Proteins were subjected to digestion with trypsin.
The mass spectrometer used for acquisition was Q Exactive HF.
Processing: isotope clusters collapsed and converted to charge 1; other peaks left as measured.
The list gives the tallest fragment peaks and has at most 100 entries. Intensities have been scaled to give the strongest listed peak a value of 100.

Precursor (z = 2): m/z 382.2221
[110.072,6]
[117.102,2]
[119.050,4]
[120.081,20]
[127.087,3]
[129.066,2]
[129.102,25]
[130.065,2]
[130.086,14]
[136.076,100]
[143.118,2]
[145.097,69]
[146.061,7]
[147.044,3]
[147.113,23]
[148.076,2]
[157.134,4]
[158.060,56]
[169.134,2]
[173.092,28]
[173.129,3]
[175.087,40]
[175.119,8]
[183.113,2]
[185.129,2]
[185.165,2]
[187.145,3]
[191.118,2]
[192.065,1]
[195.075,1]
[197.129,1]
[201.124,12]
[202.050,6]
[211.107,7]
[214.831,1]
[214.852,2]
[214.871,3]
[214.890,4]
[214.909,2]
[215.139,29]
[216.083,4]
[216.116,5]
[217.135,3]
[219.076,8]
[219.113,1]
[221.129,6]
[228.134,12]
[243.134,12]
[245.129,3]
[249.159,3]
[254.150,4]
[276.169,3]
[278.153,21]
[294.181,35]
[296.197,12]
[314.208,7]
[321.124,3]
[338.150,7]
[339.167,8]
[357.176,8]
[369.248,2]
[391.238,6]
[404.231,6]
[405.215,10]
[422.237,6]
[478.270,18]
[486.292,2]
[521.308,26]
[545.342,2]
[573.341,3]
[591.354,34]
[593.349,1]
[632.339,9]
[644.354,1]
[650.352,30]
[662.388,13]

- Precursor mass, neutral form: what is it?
  Neutral mass: 762.430 Da; formula: (m/z − 1.00728) × 2.

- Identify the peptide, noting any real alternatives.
  TALSLMK, very strong

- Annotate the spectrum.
  129.102,y1-H2O
130.086,y1-NH3
145.097,a2
147.113,y1
173.092,b2
278.153,y2
296.197,int(LSL-H2O)
314.208,int(LSL)
391.238,y3
478.270,y4
486.292,b5
573.341,y5-H2O
591.354,y5
662.388,y6

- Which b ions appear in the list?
  b2 and b5.

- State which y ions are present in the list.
  y1, y2, y3, y4, y5 and y6.